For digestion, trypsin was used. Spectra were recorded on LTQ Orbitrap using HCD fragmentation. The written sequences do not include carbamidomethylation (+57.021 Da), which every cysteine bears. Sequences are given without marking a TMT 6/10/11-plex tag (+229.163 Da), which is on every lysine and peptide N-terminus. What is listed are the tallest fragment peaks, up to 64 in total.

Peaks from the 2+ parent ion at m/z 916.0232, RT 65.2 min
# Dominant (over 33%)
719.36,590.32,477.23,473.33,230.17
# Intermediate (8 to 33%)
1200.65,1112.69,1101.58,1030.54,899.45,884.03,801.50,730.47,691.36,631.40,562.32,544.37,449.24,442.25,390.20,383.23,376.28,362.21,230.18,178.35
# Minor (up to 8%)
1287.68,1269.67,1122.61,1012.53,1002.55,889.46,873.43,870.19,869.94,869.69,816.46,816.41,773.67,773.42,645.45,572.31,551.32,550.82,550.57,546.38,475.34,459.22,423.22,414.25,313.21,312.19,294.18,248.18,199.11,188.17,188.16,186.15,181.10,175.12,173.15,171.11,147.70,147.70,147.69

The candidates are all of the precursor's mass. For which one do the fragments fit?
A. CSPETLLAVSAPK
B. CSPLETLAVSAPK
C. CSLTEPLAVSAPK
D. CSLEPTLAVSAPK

Option D. Looking at matched b and y ions, we get 12 for A, 13 for B, 14 for C and 16 for D.

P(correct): 0.99
Assigned peaks: y1+ (376.28), y2+ (473.33), y3+ (544.37), y4+ (631.40), y5+ (730.47), y6+ (801.50), y9+ (1112.69), b1+ (390.20), b2+ (477.23), b3+ (590.32), b4+ (719.36), b5+ (816.41), b7+ (1030.54), b8+ (1101.58), b9+ (1200.65), b10+ (1287.68), b2-H2O+ (459.22), b3-H2O+ (572.31), b6-H2O+ (899.45), b7-H2O+ (1012.53), b10-H2O+ (1269.67), a1+ (362.21), a2+ (449.24), a3+ (562.32), a4+ (691.36), a7+ (1002.55), int AV (171.11), int PT-H2O (181.10), int PT (199.11), int PTL-H2O (294.18), int PTL (312.19), int PTLA (383.23), tag ion (230.17)